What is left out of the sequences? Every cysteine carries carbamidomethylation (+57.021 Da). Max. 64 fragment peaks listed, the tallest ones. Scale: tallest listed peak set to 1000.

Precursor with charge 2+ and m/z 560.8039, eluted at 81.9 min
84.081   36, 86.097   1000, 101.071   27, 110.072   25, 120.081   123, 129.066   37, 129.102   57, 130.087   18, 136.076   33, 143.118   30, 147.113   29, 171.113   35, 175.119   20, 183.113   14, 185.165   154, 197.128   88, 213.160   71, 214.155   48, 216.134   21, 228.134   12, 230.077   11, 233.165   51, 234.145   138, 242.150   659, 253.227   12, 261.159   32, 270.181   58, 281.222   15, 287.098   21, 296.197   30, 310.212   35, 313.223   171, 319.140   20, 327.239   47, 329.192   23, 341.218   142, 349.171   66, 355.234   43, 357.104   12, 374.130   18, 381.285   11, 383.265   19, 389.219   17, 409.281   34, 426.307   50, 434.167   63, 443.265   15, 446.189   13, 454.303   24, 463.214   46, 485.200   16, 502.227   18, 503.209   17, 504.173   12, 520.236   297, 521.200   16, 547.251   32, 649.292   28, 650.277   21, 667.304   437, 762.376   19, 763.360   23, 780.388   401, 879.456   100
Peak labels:
| m/z | ion |
|---|---|
| 147.113 | y1 +K |
| 234.145 | y2 +S |
| 349.171 | y3 +D |
| 463.214 | y4 +N |
| 520.236 | y5 +G |
| 667.304 | y6 +F |
| 780.388 | y7 +L |
| 879.456 | y8 +V |
| 129.066 | b2 +AG |
| 242.150 | b3 +L |
| 341.218 | b4 +V |
| 454.303 | b5 +L |
| 129.102 | y1-H2O |
| 130.087 | y1-NH3 |
| 216.134 | y2-H2O |
| 446.189 | y4-NH3 |
| 502.227 | y5-H2O |
| 503.209 | y5-NH3 |
| 649.292 | y6-H2O |
| 650.277 | y6-NH3 |
| 762.376 | y7-H2O |
| 763.360 | y7-NH3 |
| 101.071 | a2 |
| 214.155 | a3 |
| 313.223 | a4 |
| 426.307 | a5 |
| 143.118 | internal GL-CO |
| 171.113 | internal GL |
| 185.165 | internal LV-CO |
| 213.160 | internal LV |
| 230.077 | internal ND |
| 233.165 | internal LF-CO |
| 261.159 | internal LF |
| 270.181 | internal GLV |
| 287.098 | internal GND |
| 319.140 | internal FGN |
| 374.130 | internal GNDS |
| 383.265 | internal GLVL |
| 434.167 | internal FGND |
| 84.081 | imm K-NH3 |
| 86.097 | imm L/I |
| 120.081 | imm F |
Best candidate: AGLVLFGNDSK (near certain)
PTMs: none
Elemental formula: C50H81N13O16
Monoisotopic mass: 1119.5924 Da
Precursor mass error: +0.7 ppm
Matched intensity: 89%
Bonds covered: 9 of 10
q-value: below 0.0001
Protein: formyltetrahydrofolate dehydrogenase (aldh1l1, A0A8C4HCS5)
Species: Dicentrarchus labrax
Observed mass: 1119.593 Da
Order taken from the database: A1-G2

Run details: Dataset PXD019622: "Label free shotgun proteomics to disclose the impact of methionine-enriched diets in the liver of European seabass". The origin of the sample is Dicentrarchus labrax. Sample conditions: material: liver; time: 85 days of feeding. Peptides were produced with trypsin as the protease. Analysis was carried out on Q Exactive.